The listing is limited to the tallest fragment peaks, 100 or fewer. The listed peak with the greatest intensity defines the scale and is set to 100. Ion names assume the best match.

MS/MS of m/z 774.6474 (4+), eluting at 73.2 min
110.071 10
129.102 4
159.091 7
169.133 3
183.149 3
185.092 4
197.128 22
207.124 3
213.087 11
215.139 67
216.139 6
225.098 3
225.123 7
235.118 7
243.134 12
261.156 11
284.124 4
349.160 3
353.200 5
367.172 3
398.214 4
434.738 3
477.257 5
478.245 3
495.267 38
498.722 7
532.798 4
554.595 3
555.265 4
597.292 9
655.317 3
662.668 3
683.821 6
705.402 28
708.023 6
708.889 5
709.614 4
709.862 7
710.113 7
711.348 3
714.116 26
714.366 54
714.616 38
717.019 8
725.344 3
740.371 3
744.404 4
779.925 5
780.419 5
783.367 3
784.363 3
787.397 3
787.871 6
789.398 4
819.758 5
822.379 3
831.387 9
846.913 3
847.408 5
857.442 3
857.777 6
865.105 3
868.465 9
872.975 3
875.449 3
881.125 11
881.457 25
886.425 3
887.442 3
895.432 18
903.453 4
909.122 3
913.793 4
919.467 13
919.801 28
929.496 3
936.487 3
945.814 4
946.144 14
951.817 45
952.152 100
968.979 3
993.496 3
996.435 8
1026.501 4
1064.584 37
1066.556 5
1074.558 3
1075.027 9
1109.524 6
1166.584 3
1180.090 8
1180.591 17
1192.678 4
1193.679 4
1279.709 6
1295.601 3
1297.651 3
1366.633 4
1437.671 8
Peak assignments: 261.16 y2 +NK; 398.21 y3 +H; 495.27 y4 +P; 705.40 y6 +PL; 353.20 y6^2; 868.47 y7 +Y; 434.74 y7^2; 1064.58 y9 +PV; 532.80 y9^2; 1192.68 y10 +K; 1279.71 y11 +S; 708.89 y12^2 +H; 744.40 y13^2 +A; 779.93 y14^2 +A; 872.98 y15^2 +W; 929.50 y16^2 +L; 857.44 y22^3; 881.13 y23^3 +A; 919.47 y24^3 +D; 951.82 y25^3 +P; 714.12 y25^4; 243.13 b2 +EL; 945.81 b25^3; 129.10 y1-H2O; 477.26 y4-H2O; 478.25 y4-NH3; 225.12 b2-H2O; 831.39 b15-H2O^2; 215.14 a2; 284.12 int PDA; 349.16 int PHN; 367.17 int AAHS; 655.32 int PDANTR; 110.07 imm. H; 159.09 imm. W; 714.37 y25^4 M+1; 714.62 y25^4 M+2; 857.78 y22^3 M+1; 881.46 y23^3 M+1; 919.80 y24^3 M+1; 946.14 b25^3 M+1; 952.15 y25^3 M+1; 1193.68 y10 M+1
First choice: ELPDANTRPEDLWAAHSKPVYPLPHNK (high)
Mods: none
Calculated mass: 3094.5625 Da
Precursor mass error: -0.6 ppm
Share of listed intensity explained: 69%
Bond coverage: 17 of 26
Order taken from the database: E1-L2, N6-D11, P19-V20, P22-L23, N26-K27

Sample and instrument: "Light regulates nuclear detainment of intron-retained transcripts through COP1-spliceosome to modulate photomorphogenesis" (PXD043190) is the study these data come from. Source organism: Arabidopsis thaliana. Experimental condition: genotype: DCS3 overexpression (HA tag); treatment: immunoprecipitation bait DCS3 (HA tag). Digestion was done with trypsin. The instrument in this experiment was Orbitrap Fusion; ions were fragmented by HCD.